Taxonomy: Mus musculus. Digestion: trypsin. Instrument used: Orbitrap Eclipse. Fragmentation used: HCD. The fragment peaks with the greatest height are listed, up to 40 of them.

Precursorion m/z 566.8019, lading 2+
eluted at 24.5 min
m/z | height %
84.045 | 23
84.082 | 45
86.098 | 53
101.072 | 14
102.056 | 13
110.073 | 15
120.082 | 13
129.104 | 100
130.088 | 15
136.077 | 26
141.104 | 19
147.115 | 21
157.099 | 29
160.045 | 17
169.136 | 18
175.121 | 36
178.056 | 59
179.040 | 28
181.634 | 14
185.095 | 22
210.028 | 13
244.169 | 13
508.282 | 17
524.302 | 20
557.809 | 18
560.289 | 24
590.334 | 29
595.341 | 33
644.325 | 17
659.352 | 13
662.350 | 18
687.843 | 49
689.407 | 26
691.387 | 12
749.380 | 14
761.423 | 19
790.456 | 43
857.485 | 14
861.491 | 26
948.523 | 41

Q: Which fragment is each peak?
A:
175.121	y1
590.334	y5
689.407	y6
790.456	y7
861.491	y8
948.523	y9
185.095	b2
157.099	a2
557.809	prec-H2O(2+)
84.045	Imm-Q-NH3
86.098	Imm-L/I
101.072	Imm-Q

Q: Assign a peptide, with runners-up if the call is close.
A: SPSATVQSSLR
Confidence: 99%
Not ruled out: none found

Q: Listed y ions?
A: y1, y5, y6, y7, y8 and y9.